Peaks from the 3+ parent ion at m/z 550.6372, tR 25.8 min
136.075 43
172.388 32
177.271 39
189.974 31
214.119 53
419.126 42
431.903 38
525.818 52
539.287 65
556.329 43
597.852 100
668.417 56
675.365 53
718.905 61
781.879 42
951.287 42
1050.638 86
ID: VNNQGSPTAILAHTVK (85%)
PTMs: none
Formula: C71H120N22O23
Precursor error: +0.1 ppm
Matched intensity: 47%
Bonds covered: 4 of 15
Protein's organism: Ferrimicrobium acidiphilum
Residues whose order the peaks leave open: V1-N2, N3-Q4, G5-S6, P7-I10, L11-K16
Peak assignments: 668.417: y6+ | 1050.638: y10+ | 525.818: y10++ | 597.852: y12++ | 718.905: y14++ | 214.119: b2+

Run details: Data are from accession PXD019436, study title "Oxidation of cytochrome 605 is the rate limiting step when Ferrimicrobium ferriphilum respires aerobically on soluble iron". organism=Ferrimicrobium acidiphilum DSM 19497. Sample details: strain: DSM 19497; material: cells. The protein sample was treated with trypsin for digestion. Data were collected with HCD fragmentation on Orbitrap Fusion.